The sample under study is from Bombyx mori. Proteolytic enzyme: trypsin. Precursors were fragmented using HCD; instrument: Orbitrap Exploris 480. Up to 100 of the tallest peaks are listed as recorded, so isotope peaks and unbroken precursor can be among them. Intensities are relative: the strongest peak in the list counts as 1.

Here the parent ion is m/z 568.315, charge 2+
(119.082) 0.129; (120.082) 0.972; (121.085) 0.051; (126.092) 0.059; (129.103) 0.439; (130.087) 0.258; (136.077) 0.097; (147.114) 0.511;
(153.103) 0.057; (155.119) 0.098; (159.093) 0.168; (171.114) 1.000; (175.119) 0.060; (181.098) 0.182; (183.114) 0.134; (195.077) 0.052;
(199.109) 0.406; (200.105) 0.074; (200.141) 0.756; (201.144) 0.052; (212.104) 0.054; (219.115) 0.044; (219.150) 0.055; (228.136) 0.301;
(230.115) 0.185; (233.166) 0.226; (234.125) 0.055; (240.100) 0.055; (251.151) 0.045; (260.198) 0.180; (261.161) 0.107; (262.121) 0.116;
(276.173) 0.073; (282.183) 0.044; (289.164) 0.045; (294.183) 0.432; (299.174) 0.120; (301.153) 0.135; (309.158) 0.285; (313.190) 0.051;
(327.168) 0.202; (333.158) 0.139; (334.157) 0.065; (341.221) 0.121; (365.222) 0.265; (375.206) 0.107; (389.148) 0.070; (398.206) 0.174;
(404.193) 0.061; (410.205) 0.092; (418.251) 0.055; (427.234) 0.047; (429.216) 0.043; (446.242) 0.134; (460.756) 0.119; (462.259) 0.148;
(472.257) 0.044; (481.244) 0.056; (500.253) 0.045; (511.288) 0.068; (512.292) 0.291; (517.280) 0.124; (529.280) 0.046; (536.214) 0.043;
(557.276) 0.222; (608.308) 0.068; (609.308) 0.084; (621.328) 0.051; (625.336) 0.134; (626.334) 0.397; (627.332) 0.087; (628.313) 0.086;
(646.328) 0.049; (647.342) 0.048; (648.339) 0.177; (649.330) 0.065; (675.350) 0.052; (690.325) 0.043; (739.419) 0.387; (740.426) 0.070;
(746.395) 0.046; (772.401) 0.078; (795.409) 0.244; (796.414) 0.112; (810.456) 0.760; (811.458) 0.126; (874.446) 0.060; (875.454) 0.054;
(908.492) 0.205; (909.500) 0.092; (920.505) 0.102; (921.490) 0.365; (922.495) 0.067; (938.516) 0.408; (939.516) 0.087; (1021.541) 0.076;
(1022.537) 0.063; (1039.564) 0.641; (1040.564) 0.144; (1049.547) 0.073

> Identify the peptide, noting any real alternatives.
NLLFWSDLK
Confidence: 99%

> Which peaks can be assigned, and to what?
imm(F) (120.082) | a2 (200.141) | y1 (147.114) | y1-H2O (129.103) | b2 (228.136) | y1-NH3 (130.087) | y6 (795.409) | y7 (908.492) | y2 (260.198) | y5 (648.339) | y6++ (398.206) | imm(W) (159.093) | y4 (462.259) | y7-NH3++ (446.242) | b3 (341.221) | y6 13C (796.414) | y7 13C (909.500) | internal WSD (389.148) | y8++ (511.288) | a2 13C (201.144) | imm(F) 13C (121.085) | internal FWSD (536.214)

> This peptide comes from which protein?
EGF-like domain-containing protein (A0A8R2LZJ4), residues 431 to 439 (not unique: other genes encoding it, 1).

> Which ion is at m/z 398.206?
Ion y6++ is the peak at m/z 398.206: the last 6 residues (FWSDLK), charge 2+.